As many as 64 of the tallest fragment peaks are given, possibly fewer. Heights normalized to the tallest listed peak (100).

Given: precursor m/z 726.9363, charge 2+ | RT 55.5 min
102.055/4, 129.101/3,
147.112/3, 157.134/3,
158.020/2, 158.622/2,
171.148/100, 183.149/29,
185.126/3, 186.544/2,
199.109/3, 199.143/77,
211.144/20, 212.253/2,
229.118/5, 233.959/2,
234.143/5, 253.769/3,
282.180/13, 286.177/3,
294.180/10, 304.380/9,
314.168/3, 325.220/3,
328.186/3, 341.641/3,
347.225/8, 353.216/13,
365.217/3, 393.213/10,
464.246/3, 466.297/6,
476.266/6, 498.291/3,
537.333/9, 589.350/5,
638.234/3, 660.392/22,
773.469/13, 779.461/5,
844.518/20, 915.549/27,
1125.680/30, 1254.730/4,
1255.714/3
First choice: VVEPLAAIALELSK - 99%
Modified residues: none
Chemical formula: C67H117N15O20
Calculated monoisotopic mass: 1451.8599 Da
Error: -1.3 ppm
Bond coverage: 11 of 13
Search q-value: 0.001
Protein: Uncharacterized protein (PCOR1329_LOCUS40344, A0ABN9TLZ2)
Residues whose order the peaks leave open: P4-L5
Assignments: [(147.112, "y1+"), (234.143, "y2+"), (347.225, "y3+"), (476.266, "y4+"), (589.350, "y5+"), (660.392, "y6+"), (773.469, "y7+"), (844.518, "y8+"), (915.549, "y9+"), (1125.680, "y11+"), (1254.730, "y12+"), (199.143, "b2+"), (328.186, "b3+"), (129.101, "y1-H2O+"), (171.148, "a2+"), (157.134, "internal-LA-CO"), (183.149, "internal-PL-CO"), (185.126, "internal-LA"), (211.144, "internal-PL"), (229.118, "internal-VE"), (282.180, "internal-PLA"), (314.168, "internal-ALE"), (353.216, "internal-PLAA"), (466.297, "internal-PLAAI"), (537.333, "internal-PLAAIA"), (102.055, "imm. E")]

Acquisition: Organism: Prorocentrum donghaiense. Conditions of this sample: material: cells (field phytoplankton); setting: coastal sea, dinoflagellate bloom area; extract: tryptic peptides, high-pH reversed-phase fraction. Digestion enzyme: trypsin. Data were collected with HCD fragmentation on Q Exactive HF.